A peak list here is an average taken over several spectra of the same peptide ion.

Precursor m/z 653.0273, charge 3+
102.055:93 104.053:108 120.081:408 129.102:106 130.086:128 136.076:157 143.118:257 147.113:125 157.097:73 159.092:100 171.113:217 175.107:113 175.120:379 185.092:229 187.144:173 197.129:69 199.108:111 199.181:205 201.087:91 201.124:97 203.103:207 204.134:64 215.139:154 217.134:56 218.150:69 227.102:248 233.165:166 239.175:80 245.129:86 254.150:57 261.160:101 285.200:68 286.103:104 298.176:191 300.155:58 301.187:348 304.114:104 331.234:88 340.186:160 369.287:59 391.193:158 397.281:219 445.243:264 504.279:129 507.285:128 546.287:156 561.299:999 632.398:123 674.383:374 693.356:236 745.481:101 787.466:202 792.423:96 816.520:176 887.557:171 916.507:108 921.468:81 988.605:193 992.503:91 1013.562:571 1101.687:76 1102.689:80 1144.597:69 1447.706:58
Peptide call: GIIIISSEMPELLGITDR
Match probability: 99%
Formula: C86H149N21O28S; Calculated monoisotopic mass: 1956.0602 Da; Intensity explained: 43%; Cleavages seen: 12 of 17; Protein: Galactose/methyl galactoside import ATP-binding protein MglA (mglA, P0AAG8); Protein positions: 458-475; Organism: Escherichia coli; Residues whose order the peaks leave open: G1-I2, S6-E8, T16-D17
Assigned peaks: 102.055 [imm(E)], 104.053 [imm(M)], 143.118 [a2], 171.113 [b2], 175.120 [y1], 286.103 [int(SSE-H2O)], 304.114 [int(SSE)], 340.186 [int(PEL)], 369.287 [a4], 391.193 [y3], 397.281 [b4], 504.279 [y4], 507.285 [y9^2], 561.299 [y5], 674.383 [y6], 787.466 [y7], 916.507 [y8], 1013.562 [y9], 1144.597 [y10], 1447.706 [y13]

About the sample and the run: The sample was sourced from Escherichia coli. Method used for fragmentation: HCD.